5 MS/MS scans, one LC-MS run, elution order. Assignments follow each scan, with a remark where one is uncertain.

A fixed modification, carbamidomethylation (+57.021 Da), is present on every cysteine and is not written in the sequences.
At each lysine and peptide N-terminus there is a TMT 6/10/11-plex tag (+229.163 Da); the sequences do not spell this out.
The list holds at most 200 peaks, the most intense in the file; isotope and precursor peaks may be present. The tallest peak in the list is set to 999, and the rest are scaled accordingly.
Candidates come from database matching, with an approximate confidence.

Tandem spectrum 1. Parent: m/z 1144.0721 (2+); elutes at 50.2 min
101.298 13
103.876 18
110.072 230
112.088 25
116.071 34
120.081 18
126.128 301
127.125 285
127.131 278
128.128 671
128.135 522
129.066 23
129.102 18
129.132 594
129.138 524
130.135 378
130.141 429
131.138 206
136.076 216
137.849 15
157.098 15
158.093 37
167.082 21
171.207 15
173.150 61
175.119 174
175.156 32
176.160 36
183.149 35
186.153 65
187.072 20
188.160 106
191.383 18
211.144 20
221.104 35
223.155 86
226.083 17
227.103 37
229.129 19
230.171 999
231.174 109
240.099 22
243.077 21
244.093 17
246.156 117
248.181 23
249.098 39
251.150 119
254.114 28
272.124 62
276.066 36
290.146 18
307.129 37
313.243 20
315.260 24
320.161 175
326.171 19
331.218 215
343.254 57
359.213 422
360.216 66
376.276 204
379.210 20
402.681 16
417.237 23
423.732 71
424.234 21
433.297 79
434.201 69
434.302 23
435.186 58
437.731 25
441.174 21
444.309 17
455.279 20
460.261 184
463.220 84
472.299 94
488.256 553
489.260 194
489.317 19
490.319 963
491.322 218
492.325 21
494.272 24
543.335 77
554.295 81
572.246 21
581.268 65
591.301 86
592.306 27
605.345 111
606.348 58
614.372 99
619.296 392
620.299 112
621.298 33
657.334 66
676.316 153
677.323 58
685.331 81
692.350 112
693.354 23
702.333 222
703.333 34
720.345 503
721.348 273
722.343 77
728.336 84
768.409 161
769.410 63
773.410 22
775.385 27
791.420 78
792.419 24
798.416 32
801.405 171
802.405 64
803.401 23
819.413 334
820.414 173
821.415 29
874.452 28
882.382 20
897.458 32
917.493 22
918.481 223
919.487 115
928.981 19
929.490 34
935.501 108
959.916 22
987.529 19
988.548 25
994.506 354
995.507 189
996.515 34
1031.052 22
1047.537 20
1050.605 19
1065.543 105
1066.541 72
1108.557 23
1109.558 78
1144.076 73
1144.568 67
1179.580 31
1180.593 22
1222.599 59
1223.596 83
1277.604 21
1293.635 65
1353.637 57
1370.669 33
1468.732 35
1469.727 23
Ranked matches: {"EEMTVVW(+3.99)NAPEYDGGK": "90%"}
Interpreted peaks:
230.171 tag ion
490.319 y3+
128.128 tag reporter
129.132 tag reporter
488.256 b2+
129.138 tag reporter
128.135 tag reporter
720.345 b4+
130.141 tag reporter
359.213 b1+
619.296 b3+
130.135 tag reporter
994.506 y7+
819.413 b5+
126.128 tag reporter
127.125 tag reporter
127.131 tag reporter
721.348 b4+ iso1
918.481 b6+
702.333 b4-H2O+
491.322 y3+ iso1
136.076 immonium Y
331.218 a1+
131.138 tag reporter
376.276 y1+
489.260 b2+ iso1
995.507 y7+ iso1
460.261 a2+
820.414 b5+ iso1
801.405 b5-H2O+
768.409 y5+
919.487 b6+ iso1
692.350 a4+
620.299 b3+ iso1
605.345 y4+
231.174 tag ion iso1
1065.543 y8+
591.301 a3+
1223.596 b8+ iso1
685.331 y10++
433.297 y2+
791.420 a5+
1144.076 precursor++
1066.541 y8+ iso1
1144.568 precursor++ iso1
360.216 b1+ iso1
1293.635 b9+
802.405 b5-H2O+ iso1
769.410 y5+ iso1
1222.599 b8+
606.348 y4+ iso1
227.103 int PE
1468.732 y11+
703.333 b4-H2O+ iso1
996.515 y7+ iso2
621.298 b3+ iso2
897.458 y6+
1179.580 y9+
821.415 b5+ iso2
592.306 a3+ iso1
792.419 a5+ iso1
1108.557 b7+
1469.727 y11+ iso1
434.302 y2+ iso1
693.354 a4+ iso1
1180.593 y9+ iso1
492.325 y3+ iso2
1047.537 y8-H2O+

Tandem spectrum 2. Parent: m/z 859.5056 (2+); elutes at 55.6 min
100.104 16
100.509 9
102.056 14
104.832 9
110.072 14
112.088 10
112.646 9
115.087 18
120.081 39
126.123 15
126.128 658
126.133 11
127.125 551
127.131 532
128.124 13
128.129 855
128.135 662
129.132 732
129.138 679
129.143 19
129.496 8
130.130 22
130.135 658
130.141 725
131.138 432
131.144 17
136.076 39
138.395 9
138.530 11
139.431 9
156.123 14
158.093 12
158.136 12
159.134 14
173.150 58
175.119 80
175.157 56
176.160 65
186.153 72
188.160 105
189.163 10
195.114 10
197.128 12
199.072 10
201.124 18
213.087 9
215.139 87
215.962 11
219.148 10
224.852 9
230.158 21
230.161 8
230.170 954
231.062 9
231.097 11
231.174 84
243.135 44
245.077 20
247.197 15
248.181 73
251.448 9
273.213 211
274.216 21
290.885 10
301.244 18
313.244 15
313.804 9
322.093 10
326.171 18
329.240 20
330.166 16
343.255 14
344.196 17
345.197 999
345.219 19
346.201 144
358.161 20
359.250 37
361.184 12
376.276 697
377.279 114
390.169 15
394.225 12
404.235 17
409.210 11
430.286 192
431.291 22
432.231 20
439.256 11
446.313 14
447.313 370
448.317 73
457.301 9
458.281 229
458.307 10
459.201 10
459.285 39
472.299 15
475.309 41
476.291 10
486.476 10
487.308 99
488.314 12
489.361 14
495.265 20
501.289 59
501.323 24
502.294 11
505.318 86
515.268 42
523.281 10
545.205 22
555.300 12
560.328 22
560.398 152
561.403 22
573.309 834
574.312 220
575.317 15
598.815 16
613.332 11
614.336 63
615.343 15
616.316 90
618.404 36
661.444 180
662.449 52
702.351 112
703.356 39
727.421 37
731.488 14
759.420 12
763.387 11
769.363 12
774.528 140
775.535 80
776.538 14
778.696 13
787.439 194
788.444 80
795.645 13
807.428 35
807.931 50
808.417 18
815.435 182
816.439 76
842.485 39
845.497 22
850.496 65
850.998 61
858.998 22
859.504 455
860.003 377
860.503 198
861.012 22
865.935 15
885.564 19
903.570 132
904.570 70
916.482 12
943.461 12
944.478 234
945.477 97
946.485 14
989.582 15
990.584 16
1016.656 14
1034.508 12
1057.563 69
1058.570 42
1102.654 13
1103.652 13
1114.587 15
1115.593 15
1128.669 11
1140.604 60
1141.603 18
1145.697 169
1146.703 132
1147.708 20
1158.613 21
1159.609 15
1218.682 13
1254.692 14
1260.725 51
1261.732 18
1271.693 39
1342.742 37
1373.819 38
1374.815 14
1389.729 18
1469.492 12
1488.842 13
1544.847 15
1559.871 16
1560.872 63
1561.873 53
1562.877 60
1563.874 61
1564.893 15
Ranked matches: no peptide assigned

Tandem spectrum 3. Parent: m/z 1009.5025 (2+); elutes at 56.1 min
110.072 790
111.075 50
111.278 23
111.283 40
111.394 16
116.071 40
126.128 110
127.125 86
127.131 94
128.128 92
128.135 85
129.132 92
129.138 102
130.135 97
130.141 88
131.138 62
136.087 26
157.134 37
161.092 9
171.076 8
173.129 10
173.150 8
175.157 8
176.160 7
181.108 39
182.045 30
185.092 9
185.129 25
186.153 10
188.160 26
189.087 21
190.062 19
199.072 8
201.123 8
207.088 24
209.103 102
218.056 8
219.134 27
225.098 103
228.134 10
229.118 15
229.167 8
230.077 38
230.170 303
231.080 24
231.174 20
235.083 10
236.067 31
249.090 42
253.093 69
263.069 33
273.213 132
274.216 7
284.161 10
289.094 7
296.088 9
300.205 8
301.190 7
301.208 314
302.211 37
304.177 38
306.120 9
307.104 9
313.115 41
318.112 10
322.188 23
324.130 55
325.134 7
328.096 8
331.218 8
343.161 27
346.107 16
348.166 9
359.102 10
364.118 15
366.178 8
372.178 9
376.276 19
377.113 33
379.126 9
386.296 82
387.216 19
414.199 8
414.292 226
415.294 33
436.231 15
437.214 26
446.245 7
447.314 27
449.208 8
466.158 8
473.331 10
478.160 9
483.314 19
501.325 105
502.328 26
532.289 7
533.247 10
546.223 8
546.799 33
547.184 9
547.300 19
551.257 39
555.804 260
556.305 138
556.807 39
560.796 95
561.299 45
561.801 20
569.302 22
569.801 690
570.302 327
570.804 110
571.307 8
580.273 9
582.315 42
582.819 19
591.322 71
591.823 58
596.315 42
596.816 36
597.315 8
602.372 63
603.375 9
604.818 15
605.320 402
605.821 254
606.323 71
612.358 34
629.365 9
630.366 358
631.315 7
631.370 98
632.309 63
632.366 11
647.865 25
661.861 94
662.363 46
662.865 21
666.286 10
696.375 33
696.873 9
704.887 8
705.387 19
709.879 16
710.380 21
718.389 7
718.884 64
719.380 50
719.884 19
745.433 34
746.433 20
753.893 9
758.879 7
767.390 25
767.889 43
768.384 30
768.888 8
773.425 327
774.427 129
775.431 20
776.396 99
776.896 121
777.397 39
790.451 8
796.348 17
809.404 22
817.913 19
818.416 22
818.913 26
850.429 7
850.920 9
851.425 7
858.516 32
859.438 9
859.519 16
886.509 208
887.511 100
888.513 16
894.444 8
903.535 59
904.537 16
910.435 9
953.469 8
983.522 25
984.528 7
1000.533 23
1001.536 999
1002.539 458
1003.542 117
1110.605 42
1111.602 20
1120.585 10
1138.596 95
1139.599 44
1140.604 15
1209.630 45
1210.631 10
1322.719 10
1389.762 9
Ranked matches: no confident match

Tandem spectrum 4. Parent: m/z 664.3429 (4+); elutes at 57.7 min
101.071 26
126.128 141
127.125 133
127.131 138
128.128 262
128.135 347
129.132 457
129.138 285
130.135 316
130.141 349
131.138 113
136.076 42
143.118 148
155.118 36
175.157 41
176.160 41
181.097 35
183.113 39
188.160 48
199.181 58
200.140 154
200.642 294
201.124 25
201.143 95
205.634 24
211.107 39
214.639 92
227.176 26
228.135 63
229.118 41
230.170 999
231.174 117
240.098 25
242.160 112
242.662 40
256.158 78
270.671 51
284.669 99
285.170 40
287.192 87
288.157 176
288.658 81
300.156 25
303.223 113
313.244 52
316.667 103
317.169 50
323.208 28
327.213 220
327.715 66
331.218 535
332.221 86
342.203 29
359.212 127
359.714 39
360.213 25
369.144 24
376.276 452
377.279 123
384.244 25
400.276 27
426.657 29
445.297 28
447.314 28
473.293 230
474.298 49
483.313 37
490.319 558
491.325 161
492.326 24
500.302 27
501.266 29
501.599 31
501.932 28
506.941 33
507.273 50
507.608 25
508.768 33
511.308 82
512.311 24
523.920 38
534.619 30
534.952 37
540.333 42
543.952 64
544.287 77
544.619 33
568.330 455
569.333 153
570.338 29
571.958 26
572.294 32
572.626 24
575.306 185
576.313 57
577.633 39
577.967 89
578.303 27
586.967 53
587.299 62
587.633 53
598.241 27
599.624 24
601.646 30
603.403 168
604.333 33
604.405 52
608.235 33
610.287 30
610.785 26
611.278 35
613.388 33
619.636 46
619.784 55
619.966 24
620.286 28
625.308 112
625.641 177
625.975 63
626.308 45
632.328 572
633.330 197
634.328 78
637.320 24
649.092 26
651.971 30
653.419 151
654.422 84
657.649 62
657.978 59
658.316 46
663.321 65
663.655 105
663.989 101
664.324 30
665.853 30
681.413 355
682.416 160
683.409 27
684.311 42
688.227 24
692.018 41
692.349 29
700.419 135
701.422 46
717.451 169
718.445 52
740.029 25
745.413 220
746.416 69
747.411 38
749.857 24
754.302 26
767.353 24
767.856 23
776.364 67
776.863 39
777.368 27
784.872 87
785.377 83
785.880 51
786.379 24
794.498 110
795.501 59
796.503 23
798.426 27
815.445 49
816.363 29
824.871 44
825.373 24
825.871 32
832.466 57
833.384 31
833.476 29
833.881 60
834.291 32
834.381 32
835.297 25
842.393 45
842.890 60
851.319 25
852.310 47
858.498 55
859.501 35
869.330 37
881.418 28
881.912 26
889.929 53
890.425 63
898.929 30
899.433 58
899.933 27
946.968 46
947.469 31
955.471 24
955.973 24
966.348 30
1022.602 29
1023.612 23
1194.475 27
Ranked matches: {"TPM(+15.99)GIILDALEQQEDNINK with a calcium ion in place of two protons (+37.947 Da) (unlocalised)": "80%", "TP(+15.99)MGIILDALEQQEDNINK and a calcium ion in place of two protons (+37.947 Da), position not fixed by the fragments": "5%"}
The peaks do not settle the modification site.
Interpreted peaks (best match):
230.170 tag ion
632.328 b4+
490.319 y2+
331.218 b1+
129.132 tag reporter
568.330 b4-CH4SO+
376.276 y1+
681.413 b5-CH4SO+
130.141 tag reporter
128.135 tag reporter
130.135 tag reporter
129.138 tag reporter
128.128 tag reporter
473.293 y2-NH3+
745.413 b5+
633.330 b4+ iso1
575.306 b3+
717.451 y4+
603.403 y3+
491.325 y2+ iso1
682.416 b5-CH4SO+ iso1
569.333 b4-CH4SO+ iso1
126.128 tag reporter
127.131 tag reporter
700.419 y4-NH3+
127.125 tag reporter
377.279 y1+ iso1
231.174 tag ion iso1
303.223 a1+
131.138 tag reporter
794.498 b6-CH4SO+
784.872 y11++
332.221 b1+ iso1
785.377 y11++ iso1
511.308 b3-CH4SO+
634.328 b4+ iso2
746.416 b5+ iso1
776.364 y11-NH3++
890.425 y13-NH3++
842.890 y12++ iso1
833.881 y12-NH3++
795.501 b6-CH4SO+ iso1
899.433 y13++ iso1
576.313 b3+ iso1
832.466 y5+
619.784 y8-NH3++
858.498 b6+
889.929 y13-H2O++
604.405 y3+ iso1
785.880 y11++ iso2
815.445 y5-NH3+
474.298 y2-NH3+ iso1
701.422 y4-NH3+ iso1
946.968 y14-NH3++
842.393 y12++
684.311 y9-NH3++
776.863 y11-NH3++ iso1
859.501 b6+ iso1
604.333 a4+
834.381 y12-NH3++ iso1
947.469 y14-NH3++ iso1
833.384 y12-H2O++
898.929 y13++
1022.602 b8-CH4SO+
570.338 b4-CH4SO+ iso2
342.203 int ILD
833.476 y5+ iso1
620.286 y8-NH3++ iso1
899.933 y13++ iso2
777.368 y11-NH3++ iso2
400.276 a2+
101.071 immonium Q
300.156 int LDA
786.379 y11++ iso3
512.311 b3-CH4SO+ iso1
955.471 y14++
955.973 y14++ iso1
492.326 y2+ iso2
1023.612 b8-CH4SO+ iso1
796.503 b6-CH4SO+ iso2

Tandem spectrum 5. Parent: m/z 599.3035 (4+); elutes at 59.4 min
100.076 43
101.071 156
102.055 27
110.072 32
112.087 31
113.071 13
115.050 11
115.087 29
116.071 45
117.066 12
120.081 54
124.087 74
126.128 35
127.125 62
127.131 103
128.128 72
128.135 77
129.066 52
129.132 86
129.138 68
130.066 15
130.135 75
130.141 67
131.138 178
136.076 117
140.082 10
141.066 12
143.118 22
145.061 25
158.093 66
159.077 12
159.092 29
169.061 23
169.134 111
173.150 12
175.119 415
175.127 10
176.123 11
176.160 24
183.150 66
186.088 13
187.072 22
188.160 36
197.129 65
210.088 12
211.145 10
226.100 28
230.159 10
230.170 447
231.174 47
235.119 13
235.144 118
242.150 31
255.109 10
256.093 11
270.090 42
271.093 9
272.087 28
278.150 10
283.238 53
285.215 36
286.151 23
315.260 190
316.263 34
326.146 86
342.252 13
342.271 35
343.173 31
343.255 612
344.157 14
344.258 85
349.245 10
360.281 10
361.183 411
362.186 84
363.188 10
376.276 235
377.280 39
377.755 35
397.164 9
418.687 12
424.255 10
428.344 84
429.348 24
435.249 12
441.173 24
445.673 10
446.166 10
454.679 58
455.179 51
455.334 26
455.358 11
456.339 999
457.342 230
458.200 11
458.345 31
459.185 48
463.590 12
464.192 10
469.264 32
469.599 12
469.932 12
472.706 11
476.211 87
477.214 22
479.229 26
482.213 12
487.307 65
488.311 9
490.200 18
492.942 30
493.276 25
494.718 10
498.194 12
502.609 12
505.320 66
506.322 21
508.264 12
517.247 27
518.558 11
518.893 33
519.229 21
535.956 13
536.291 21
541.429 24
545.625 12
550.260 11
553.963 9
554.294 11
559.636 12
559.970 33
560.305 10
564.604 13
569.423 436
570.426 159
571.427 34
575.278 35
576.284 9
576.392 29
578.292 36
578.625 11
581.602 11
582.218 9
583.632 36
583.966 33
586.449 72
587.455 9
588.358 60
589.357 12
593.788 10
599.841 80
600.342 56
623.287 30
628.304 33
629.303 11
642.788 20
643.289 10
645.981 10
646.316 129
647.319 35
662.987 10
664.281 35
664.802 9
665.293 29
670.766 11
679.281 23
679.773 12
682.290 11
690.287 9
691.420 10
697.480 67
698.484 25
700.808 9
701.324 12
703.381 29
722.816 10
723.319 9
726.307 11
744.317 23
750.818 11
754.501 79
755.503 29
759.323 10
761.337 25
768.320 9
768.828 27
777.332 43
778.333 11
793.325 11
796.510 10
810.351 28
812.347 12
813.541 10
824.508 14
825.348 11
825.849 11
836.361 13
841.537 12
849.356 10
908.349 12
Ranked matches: {"IILQGSPVVQMAEDAVDGER with a calcium ion in place of two protons (+37.947 Da) (unlocalised)": "90%"}
Interpreted peaks:
456.339 b2+
343.255 b1+
230.170 tag ion
569.423 b3+
175.119 y1+
361.183 y3+
457.342 b2+ iso1
315.260 a1+
131.138 tag reporter
570.426 b3+ iso1
101.071 immonium Q
646.316 y6+
169.134 int PV-CO
127.131 tag reporter
476.211 y4+
129.132 tag reporter
344.258 b1+ iso1
362.186 y3+ iso1
428.344 a2+
754.501 b5+
128.135 tag reporter
130.135 tag reporter
128.128 tag reporter
129.138 tag reporter
697.480 b4+
130.141 tag reporter
158.093 y1-NH3+
197.129 int PV
127.125 tag reporter
459.185 y4-NH3+
231.174 tag ion iso1
777.332 y14++
575.278 y5+
647.319 y6+ iso1
126.128 tag reporter
571.427 b3+ iso2
316.263 a1+ iso1
628.304 y6-H2O+
343.173 y3-H2O+
242.150 int LQ
112.087 immonium R-NH3
458.345 b2+ iso2
755.503 b5+ iso1
102.055 immonium E
761.337 y7+
698.484 b4+ iso1
145.061 int GS
541.429 a3+
429.348 a2+ iso1
744.317 y7-NH3+
286.151 y2-H2O+
187.072 int DA
477.214 y4+ iso1
824.508 b6-NH3+
344.157 y3-NH3+
186.088 int QG
841.537 b6+
117.066 int GS-CO
159.077 int DA-CO
629.303 y6-H2O+ iso1
458.200 y4-H2O+
176.123 y1+ iso1
849.356 y16++
424.255 int PVVQ
813.541 a6+
363.188 y3+ iso2
768.320 y14-H2O++
576.284 y5+ iso1

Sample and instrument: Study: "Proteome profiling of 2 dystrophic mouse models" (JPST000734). Organism of origin: Mus musculus. Muscle cryosections lysed in SDS, filter-aided digestion with trypsin, TMT10plex labelling, IPG-IEF pH 3.7-4.9 peptide fractionation; nanoLC C18 with DMSO/formic acid gradient, Q Exactive data-dependent top-5 HCD. The sample: strain: C57BL/6 background; material: tibialis anterior muscle; health: mixed: healthy and Duchenne muscular dystrophy models; multiplexed genotypes: wild type, mdx, mdx52 (3 mice each); fraction: IEF fraction 15. Protease for the digest: trypsin. The instrument in this experiment was Q Exactive; ions were fragmented by HCD.